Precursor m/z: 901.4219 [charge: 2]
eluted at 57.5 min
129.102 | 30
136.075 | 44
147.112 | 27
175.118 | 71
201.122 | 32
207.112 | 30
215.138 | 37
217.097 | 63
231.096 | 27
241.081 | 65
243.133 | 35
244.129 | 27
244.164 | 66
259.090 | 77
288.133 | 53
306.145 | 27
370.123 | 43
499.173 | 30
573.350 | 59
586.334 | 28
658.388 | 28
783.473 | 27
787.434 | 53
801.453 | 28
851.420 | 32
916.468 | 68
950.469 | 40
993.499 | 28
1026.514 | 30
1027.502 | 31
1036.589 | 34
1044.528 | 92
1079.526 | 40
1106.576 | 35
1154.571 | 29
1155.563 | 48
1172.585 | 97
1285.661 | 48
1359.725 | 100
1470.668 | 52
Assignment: EEEELQQEEEQLLR
Match probability: 0.99
PTMs: none | Chemical formula: C74H120N20O32 | Theoretical neutral mass: 1800.8378 Da | Precursor error: -4.7 ppm | Bonds covered: 8 of 13 | Source protein: Trichohyalin (TCHH, Q07283) | Neutral mass: 1800.829 Da | Residues the ladder does not order: E10-L13
Marked peaks:
129.102 | 30 "?"
136.075 | 44 "?"
147.112 | 27 "?"
175.118 | 71 "y1"
201.122 | 32 "?"
207.112 | 30 "?"
215.138 | 37 "int(EL-CO)"
217.097 | 63 "?"
231.096 | 27 "a2"
241.081 | 65 "b2-H2O"
243.133 | 35 "int(EL)"
244.129 | 27 "?"
244.164 | 66 "?"
259.090 | 77 "b2"
288.133 | 53 "?"
306.145 | 27 "?"
370.123 | 43 "b3-H2O"
499.173 | 30 "b4-H2O"
573.350 | 59 "?"
586.334 | 28 "?"
658.388 | 28 "y5"
783.473 | 27 "?"
787.434 | 53 "y6"
801.453 | 28 "?"
851.420 | 32 "?"
916.468 | 68 "y7"
950.469 | 40 "?"
993.499 | 28 "?"
1026.514 | 30 "y8-H2O"
1027.502 | 31 "y8-NH3"
1036.589 | 34 "?"
1044.528 | 92 "y8"
1079.526 | 40 "?"
1106.576 | 35 "?"
1154.571 | 29 "y9-H2O"
1155.563 | 48 "y9-NH3"
1172.585 | 97 "y9"
1285.661 | 48 "y10"
1359.725 | 100 "?"
1470.668 | 52 "?"

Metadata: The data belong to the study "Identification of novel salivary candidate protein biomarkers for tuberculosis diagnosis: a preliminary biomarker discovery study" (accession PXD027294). The biological material was derived from Homo sapiens. Recorded for this sample: material: saliva. Digestion was done with trypsin. Fragmentation: HCD; instrument: Q Exactive.